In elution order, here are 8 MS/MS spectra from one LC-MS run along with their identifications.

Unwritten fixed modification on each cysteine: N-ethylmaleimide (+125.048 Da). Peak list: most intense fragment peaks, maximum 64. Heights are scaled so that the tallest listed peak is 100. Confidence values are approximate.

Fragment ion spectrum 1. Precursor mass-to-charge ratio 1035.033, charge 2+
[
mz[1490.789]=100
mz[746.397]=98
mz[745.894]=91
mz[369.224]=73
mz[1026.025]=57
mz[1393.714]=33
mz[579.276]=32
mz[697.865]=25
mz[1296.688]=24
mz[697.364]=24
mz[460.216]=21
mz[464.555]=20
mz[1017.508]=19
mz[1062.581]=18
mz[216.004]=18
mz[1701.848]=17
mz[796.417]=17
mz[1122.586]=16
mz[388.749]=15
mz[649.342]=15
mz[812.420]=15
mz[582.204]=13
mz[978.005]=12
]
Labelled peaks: y(3) 369.224, b(4)-H2O 460.216, b(5) 579.276, y(12)^2 697.364, y(12)^2 iso1 697.865, y(13)^2 745.894, y(13)^2 iso1 746.397, y(14)^2 796.417, y(7) 812.420, precursor-H2O^2 1026.025, y(9) 1062.581, y(11) 1296.688, y(12) 1393.714, y(13) 1490.789
Assignment: EGKYTPPPHHLGKEEPRP [0.90]

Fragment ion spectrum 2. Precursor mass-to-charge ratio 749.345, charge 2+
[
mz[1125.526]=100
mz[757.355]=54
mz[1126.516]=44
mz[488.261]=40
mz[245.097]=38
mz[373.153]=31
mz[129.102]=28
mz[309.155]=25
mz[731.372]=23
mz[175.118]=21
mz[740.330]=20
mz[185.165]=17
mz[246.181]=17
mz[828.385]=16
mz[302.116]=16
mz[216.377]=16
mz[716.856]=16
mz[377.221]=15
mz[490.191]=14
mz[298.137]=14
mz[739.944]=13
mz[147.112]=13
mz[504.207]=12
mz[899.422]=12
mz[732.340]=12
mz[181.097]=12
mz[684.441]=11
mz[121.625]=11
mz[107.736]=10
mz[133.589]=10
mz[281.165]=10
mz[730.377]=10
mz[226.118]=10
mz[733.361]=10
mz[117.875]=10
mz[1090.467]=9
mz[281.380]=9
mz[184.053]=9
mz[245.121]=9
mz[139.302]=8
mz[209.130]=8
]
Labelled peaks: y(1) 175.118, b(2)-CH4SO 181.097, int(PGA) 226.118, b(2) 245.097, int(APE) 298.137, b(3) 302.116, b(4)-CH4SO 309.155, b(4) 373.153, y(6) 488.261, precursor-H2O^2 740.330, y(9) 757.355, y(10) 828.385, y(11) 899.422, y(13) 1125.526
Assignment: M[Oxidation]PGAPEAAPGDGAGAGR [0.98]

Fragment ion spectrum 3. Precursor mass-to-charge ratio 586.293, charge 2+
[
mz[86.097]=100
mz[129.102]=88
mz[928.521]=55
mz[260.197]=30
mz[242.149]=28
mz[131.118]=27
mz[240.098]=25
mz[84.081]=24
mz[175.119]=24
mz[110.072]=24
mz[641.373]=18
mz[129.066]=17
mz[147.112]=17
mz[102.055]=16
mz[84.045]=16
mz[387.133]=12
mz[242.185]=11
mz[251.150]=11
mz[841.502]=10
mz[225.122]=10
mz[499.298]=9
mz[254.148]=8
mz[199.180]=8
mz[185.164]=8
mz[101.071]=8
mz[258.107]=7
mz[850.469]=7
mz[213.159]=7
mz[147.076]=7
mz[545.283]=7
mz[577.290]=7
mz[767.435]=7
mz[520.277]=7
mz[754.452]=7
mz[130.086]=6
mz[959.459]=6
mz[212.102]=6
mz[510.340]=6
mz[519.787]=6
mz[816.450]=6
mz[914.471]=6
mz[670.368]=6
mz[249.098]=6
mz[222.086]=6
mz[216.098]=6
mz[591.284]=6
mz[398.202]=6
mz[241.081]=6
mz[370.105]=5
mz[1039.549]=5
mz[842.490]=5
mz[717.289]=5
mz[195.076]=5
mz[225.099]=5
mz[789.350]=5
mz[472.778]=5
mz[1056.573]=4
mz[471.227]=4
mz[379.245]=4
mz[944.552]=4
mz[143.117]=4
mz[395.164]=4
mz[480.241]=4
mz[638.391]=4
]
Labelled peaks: Imm-E-H2O 84.045, Imm-K-NH3 84.081, Imm-L/I 86.097, Imm-Q 101.071, a(1) 102.055, Imm-H 110.072, b(2)-H2O 240.098, b(2)-NH3 241.081, y(2)-H2O 242.185, b(2) 258.107, y(2) 260.197, int(HLK) 379.245, b(3)-H2O 387.133, int(EQH) 395.164, y(4) 510.340, precursor-H2O^2 577.290, y(5) 638.391, y(6) 767.435, y(7)-CH4SO 850.469, y(7) 914.471
Assignment: EQM[Oxidation]EQHLKL [0.99]

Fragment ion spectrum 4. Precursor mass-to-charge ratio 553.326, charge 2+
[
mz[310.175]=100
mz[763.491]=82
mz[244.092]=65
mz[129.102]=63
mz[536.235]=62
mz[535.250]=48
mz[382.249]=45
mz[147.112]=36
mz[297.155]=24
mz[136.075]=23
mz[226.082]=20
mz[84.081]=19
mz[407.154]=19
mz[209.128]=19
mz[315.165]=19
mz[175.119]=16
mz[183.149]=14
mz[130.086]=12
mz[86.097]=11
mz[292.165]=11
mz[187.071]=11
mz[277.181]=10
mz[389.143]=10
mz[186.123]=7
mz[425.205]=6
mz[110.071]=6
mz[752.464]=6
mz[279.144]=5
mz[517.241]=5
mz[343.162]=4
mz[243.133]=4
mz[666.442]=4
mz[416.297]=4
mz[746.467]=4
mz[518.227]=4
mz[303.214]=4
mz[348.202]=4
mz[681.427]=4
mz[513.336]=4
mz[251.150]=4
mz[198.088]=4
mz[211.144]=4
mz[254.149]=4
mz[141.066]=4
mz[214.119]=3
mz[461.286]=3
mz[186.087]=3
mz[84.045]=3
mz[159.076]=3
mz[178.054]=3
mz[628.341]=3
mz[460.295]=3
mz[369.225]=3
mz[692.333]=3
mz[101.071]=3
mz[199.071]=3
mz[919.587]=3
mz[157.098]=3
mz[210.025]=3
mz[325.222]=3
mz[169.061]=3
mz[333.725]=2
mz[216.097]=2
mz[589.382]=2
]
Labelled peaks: Imm-K-NH3 84.081, Imm-L/I 86.097, Imm-H 110.071, a(2) 159.076, b(2)-H2O 169.061, y(1) 175.119, b(2) 187.071, a(3) 216.097, b(3)-H2O 226.082, b(3) 244.092, int(GVP) 254.149, y(2) 303.214, a(4) 315.165, y(5)^2 333.725, b(4) 343.162, int(PIH) 348.202, y(6)^2 382.249, y(3) 416.297, y(8)^2 460.295, int(PIHL) 461.286, int(PIHLK) 589.382, y(5) 666.442, y(6)-NH3 746.467, y(6) 763.491, y(8) 919.587
Assignment: ADGVPIHLKR [0.99]

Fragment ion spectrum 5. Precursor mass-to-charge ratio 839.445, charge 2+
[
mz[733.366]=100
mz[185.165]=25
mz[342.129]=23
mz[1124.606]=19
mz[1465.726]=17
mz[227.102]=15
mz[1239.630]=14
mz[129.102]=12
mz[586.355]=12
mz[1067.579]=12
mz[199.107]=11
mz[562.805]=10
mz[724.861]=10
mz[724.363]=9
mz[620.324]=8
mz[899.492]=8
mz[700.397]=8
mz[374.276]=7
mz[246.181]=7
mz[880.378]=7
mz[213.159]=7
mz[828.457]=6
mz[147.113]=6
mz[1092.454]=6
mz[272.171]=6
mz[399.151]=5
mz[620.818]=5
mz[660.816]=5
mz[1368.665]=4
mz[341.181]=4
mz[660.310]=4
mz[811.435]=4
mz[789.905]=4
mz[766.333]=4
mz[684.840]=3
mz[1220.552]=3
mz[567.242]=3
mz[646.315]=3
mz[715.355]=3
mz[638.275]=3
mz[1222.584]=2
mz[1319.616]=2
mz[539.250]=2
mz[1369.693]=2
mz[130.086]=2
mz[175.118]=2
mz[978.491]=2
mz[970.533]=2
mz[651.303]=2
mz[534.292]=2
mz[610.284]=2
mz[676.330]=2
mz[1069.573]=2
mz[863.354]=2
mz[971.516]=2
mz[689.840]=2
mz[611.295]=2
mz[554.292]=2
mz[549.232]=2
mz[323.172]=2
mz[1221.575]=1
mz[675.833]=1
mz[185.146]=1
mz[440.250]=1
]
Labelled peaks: y(1)-H2O 129.102, y(1)-NH3 130.086, y(1) 147.113, a(2) 185.165, int(PE-CO) 199.107, b(2) 213.159, int(PE) 227.102, y(2) 246.181, int(PDK) 341.181, int(PED) 342.129, y(3) 374.276, int(PEDG) 399.151, int(PDKV) 440.250, y(10)^2 534.292, y(11)^2 562.805, int(PEDGPA) 567.242, y(5) 586.355, y(12)^2 620.324, y(13)-H2O^2 675.833, y(13)-NH3^2 676.330, y(13)^2 684.840, y(6) 700.397, y(14)-H2O^2 724.363, y(14)-H2O^2 iso1 724.861, y(14)^2 733.366, y(15)^2 789.905, y(7)-NH3 811.435, y(7) 828.457, y(8) 899.492, y(9) 970.533, b(10) 978.491, y(10) 1067.579, y(11) 1124.606, y(12) 1239.630, y(13) 1368.665, y(14) 1465.726
Assignment: VIPEDGPAAQNPDKVK [0.99]

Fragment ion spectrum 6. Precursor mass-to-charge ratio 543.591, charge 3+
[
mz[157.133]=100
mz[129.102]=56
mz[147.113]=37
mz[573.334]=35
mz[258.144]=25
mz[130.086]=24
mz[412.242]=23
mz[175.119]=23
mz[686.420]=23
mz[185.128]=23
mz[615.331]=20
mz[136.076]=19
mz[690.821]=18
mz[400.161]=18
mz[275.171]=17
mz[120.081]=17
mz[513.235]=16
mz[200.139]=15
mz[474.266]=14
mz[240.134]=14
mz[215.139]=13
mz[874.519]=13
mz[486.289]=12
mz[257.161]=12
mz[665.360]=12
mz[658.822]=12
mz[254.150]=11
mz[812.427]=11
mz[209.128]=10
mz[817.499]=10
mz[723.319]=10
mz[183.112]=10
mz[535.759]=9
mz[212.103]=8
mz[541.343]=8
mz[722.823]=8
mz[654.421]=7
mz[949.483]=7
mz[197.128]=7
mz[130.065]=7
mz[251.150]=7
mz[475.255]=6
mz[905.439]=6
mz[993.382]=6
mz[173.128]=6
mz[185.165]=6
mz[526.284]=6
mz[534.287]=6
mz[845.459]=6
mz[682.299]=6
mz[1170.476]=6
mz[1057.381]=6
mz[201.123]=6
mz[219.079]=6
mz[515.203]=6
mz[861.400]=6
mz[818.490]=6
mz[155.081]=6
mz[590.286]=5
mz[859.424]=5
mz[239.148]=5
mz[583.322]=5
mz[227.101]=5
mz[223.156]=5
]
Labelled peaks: Imm-F 120.081, y(1)-H2O 129.102, y(1)-NH3 130.086, Imm-Y 136.076, y(1) 147.113, a(2) 157.133, b(2) 185.128, b(3)-H2O 254.150, y(2)-H2O 257.161, y(2)-NH3 258.144, y(2) 275.171, b(7)-H2O^2 400.161, y(4)-NH3 534.287, y(6) 665.360, y(12)-CH4SO^2 690.821, y(12)^2 722.823, y(12)^2 iso1 723.319, y(7) 812.427, y(8) 949.483
Assignment: ALSNM[Oxidation]M[Oxidation]HFGGYIQK [0.90]

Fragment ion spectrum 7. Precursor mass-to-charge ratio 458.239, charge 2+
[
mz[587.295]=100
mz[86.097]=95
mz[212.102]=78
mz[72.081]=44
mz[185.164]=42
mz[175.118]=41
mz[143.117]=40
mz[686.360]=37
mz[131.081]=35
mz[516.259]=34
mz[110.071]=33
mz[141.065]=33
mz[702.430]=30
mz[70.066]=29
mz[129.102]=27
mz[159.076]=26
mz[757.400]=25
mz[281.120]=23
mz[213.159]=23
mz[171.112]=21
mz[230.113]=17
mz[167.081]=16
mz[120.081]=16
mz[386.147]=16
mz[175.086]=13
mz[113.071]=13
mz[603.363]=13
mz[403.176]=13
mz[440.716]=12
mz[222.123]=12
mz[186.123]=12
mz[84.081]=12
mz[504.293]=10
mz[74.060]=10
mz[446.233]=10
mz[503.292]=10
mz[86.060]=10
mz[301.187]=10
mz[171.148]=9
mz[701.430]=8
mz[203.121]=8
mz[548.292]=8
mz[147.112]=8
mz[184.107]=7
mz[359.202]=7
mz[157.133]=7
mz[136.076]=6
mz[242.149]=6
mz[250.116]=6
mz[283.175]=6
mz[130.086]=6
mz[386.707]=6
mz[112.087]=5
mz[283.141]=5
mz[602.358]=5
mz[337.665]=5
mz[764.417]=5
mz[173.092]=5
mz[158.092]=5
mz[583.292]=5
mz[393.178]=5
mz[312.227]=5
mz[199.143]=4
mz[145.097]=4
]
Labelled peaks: Imm-V 72.081, Imm-T 74.060, Imm-L/I 86.097, Imm-R-NH3 112.087, a(2) 131.081, b(2)-H2O 141.065, int(AV-CO) 143.117, int(TA-CO) 145.097, y(1)-NH3 158.092, b(2) 159.076, int(AV) 171.112, int(TA) 173.092, y(1) 175.118, b(3)-H2O 212.102, b(3) 230.113, int(AVA) 242.149, y(2)-NH3 386.147, y(2) 403.176, y(3) 516.259, y(4) 587.295, y(5) 686.360, y(6) 757.400
Assignment: GTAVAICR [0.99]
Further peaks fit a co-eluting peptide: RPFFPFHSPSR/3 at m/z 458.91, with y(3) 359.202, y(4) 446.233, b(4) 548.292, y(5) 583.292

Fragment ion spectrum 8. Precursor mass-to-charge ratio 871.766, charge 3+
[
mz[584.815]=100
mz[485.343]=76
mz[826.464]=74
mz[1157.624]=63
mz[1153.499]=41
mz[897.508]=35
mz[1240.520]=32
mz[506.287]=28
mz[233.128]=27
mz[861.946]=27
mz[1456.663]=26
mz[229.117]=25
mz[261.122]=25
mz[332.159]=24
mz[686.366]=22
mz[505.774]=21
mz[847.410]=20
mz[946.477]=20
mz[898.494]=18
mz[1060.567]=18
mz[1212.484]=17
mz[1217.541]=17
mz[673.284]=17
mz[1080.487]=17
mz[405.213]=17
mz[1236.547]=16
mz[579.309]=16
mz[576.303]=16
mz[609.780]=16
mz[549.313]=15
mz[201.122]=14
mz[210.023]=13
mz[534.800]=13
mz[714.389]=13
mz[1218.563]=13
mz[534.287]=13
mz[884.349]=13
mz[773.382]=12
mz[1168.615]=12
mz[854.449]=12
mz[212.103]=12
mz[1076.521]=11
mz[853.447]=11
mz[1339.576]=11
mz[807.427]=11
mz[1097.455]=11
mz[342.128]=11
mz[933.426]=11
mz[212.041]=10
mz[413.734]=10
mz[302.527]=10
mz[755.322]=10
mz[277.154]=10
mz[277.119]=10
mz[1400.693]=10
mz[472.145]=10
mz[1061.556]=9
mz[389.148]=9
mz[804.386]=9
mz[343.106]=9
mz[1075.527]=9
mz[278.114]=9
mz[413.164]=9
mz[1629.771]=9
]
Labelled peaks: int(PYA) 332.159, int(PED) 342.128, int(CGG) 343.106, int(APED) 413.164, y(7)^2 413.734, int(CGGE) 472.145, y(4) 485.343, y(10)^2 579.309, int(PYAPED) 673.284, b(8) 773.382, y(7) 826.464, b(9)-H2O 854.449, y(8) 897.508, y(9) 1060.567, y(10) 1157.624, y(13) 1400.693, b(14) 1456.663
Assignment: SAKEQGATVLCGGEPYAPEDPKLK [0.90]

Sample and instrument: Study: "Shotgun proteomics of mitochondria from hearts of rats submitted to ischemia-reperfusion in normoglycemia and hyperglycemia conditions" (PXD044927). The biological source of the sample is Rattus norvegicus. Study of how hyperglycemia affects heart sensitivity to ischemia-reperfusion. Isolated rat hearts were perfused ex vivo with normoglycemic or hyperglycemic Krebs-Henseleit buffer and submitted to ischemia-reperfusion, and cardiac mitochondria were analysed by label-free shotgun proteomics. Sample conditions: material: cardiac mitochondria; treatment: ex vivo ischemia-reperfusion; medium: hyperglycemic Krebs-Henseleit buffer. The sample was digested using trypsin. Measurements were performed with Q Exactive HF as the instrument.